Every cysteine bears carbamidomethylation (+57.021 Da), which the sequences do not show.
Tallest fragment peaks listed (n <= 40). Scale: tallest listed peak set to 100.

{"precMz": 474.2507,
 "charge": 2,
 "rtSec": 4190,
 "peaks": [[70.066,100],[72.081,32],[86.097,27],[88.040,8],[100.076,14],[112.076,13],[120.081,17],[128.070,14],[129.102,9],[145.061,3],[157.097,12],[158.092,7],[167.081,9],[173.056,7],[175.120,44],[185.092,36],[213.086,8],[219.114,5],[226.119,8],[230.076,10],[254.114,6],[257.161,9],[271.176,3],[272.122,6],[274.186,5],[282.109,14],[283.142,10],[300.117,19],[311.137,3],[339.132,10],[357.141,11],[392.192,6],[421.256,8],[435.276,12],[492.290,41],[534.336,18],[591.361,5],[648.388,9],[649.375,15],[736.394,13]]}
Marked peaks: y1 = 175.120; y4 = 492.290; b2 = 185.092; immonium V = 72.081; b3 = 300.117; immonium F = 120.081; b1 = 128.070; a1 = 100.076; b3-H2O = 282.109; a2 = 157.097; b4 = 357.141; int(GDG) = 230.076; b4-H2O = 339.132; b2-H2O = 167.081; y6 = 648.388; y2-NH3 = 257.161; immonium D = 88.040; y3 = 421.256; y1-NH3 = 158.092; int(GD) = 173.056; a3 = 272.122; int(AF) = 219.114; y5 = 591.361; y2 = 274.186; int(GD-CO) = 145.061
Matches:
  [Formyl]-VGDGVAFVR: 0.85
PTMs: formylation on the N-terminus
Precursor mass error: -0.4 ppm
Share of listed intensity explained: 59%
Bonds covered: 8 of 8
Protein: Spermidine synthase, putative (Tb09.v1.0380, Q38EH6)
Position in protein: 147-155
Protein's organism: Trypanosoma brucei
Measured neutral mass: 946.487 Da
Order not fixed by the main ion series: none

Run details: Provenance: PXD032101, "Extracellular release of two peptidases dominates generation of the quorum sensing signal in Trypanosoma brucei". Sample origin: Trypanosoma brucei. The study asks which peptidases bloodstream Trypanosoma brucei release, since these generate the oligopeptide quorum-sensing signal that drives stumpy-form differentiation. Proteins released into serum-free medium by slender forms, stumpy forms and stumpy forms 3 h or 6 h into differentiation were analysed in biological triplicate. Candidate peptidases were then tested by inducible overexpression and knockout in mouse infections. Recorded for this sample: material: culture supernatant (released proteins); medium: Creek's Minimal Medium without serum; time: stumpy form; extract: acetone-precipitated protein, in-gel trypsin digest. Digestion of the proteins employed trypsin. The experiment used Q Exactive as its mass spectrometer.